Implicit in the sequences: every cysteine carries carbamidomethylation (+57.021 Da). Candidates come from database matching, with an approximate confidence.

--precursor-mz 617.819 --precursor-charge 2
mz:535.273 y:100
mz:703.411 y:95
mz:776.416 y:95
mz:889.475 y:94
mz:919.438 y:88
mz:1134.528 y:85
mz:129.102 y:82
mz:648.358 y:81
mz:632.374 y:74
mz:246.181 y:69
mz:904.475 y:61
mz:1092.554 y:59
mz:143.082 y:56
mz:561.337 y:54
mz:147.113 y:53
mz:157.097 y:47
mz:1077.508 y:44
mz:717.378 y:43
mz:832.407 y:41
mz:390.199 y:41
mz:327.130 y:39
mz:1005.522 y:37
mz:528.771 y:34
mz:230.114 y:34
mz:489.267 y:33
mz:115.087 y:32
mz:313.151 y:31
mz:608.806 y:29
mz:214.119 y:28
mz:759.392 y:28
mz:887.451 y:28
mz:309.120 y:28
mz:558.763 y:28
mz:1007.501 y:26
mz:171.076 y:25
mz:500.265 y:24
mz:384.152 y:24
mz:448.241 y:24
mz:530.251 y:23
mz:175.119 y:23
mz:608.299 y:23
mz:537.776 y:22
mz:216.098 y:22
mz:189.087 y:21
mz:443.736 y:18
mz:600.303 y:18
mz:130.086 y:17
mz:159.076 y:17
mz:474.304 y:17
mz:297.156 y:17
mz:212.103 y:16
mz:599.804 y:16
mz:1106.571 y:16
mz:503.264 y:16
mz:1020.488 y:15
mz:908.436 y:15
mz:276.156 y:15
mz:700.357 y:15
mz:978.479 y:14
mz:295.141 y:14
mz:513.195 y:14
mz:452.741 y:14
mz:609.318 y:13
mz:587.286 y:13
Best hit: AASTQQISSDVK
Match probability: 99%
Chemical formula: C50H87N15O21; Share of listed intensity explained: 45%; Cleavages seen: 9 of 11; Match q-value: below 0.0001; Neutral mass: 1233.623 Da; Residues whose order the peaks leave open: S9-D10
Peak annotations:
- 535.273: y5
- 776.416: y7
- 129.102: y1-H2O
- 648.358: y6
- 246.181: y2
- 904.475: y8
- 1092.554: y10
- 143.082: b2
- 147.113: y1
- 1005.522: y9
- 230.114: b3
- 115.087: a2
- 313.151: b4-H2O
- 759.392: y7-NH3
- 887.451: y8-NH3
- 171.076: internal ST-H2O
- 448.241: y4
- 537.776: y10-H2O^2
- 189.087: internal ST
- 443.736: y8-H2O^2
- 130.086: y1-NH3
- 159.076: internal AS
- 212.103: b3-H2O
- 503.264: y9^2
- 700.357: b7
- 452.741: y8^2
Further peaks fit a co-eluting peptide: VGGTSDVEVNEK, charge 2, m/z 617.30; its peaks: b2 157.097, b3 214.119, y2 276.156, y3 390.199, y4 489.267, y6 717.378, y7 832.407, y8 919.438, y9 1020.488, y10 1077.508, y11 1134.528

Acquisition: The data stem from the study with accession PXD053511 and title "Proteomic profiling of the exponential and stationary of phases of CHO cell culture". The material is from Cricetulus griseus. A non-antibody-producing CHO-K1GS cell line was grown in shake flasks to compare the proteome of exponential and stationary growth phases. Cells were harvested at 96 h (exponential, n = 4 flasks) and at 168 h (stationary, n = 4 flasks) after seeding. Recorded for this sample: strain: CHO-K1GS (non-antibody producing); material: cell pellet; medium: CD FortiCHO with 4 mM L-glutamine; treatment: cycloheximide before harvest; dose: 100 µg/ml for 5 min; time: 96 h (exponential phase). Proteins were digested with trypsin. Note that the data were acquired on Orbitrap Eclipse with HCD fragmentation.